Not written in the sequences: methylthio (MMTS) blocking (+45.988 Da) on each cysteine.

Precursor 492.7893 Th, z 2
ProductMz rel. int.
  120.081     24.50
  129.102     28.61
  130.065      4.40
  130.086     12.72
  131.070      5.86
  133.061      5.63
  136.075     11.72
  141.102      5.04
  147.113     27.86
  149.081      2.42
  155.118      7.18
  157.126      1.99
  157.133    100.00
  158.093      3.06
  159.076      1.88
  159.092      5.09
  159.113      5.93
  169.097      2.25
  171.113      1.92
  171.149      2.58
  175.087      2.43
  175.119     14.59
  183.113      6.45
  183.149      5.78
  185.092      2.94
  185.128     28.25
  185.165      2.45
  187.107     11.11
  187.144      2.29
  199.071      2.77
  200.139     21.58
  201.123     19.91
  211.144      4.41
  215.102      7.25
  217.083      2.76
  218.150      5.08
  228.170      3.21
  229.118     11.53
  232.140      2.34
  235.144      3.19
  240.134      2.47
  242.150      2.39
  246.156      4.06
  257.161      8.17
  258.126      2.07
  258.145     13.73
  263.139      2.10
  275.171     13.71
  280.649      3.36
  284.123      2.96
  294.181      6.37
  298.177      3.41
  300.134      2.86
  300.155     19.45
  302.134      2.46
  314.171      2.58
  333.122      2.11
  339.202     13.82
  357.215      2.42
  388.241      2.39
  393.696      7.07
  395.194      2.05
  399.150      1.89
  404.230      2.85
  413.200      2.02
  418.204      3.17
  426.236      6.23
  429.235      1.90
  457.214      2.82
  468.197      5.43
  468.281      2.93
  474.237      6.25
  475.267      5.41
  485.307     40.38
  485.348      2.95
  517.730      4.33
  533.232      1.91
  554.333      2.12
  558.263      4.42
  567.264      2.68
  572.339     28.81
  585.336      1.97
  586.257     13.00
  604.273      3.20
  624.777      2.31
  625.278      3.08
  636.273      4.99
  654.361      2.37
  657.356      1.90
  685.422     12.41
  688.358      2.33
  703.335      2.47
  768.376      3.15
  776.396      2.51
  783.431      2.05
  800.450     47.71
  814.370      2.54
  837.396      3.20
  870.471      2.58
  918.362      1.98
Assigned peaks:
  147.113 y1 +K
  275.171 y2 +Q
  485.307 y4 +PL
  572.339 y5 +S
  685.422 y6 +I
  800.450 y7 +D
  185.128 b2 +AL
  300.155 b3 +D
  129.102 y1-H2O
  130.086 y1-NH3
  257.161 y2-H2O
  258.145 y2-NH3
  468.281 y4-NH3
  554.333 y5-H2O
  157.133 a2
  183.113 IS-H2O internal
  183.149 PL-CO internal
  185.092 SP internal
  201.123 IS internal
  211.144 PL internal
  229.118 LD internal
  242.150 LQ internal
  298.177 ISP internal
  339.202 PLQ internal
  413.200 DISP internal
  426.236 SPLQ internal
  429.235 LDIS internal
Best candidate: ALDISPLQK
Estimated probability: 99%
Mass error: -1.1 ppm; Intensity explained: 59%; Bonds covered: 6 of 8; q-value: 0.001; Residues the ladder does not order: A1-L2, P6-L7

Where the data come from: Species of origin: Marchantia polymorpha. The digestion used trypsin. The instrument was Orbitrap Exploris 480, and the fragmentation method was HCD.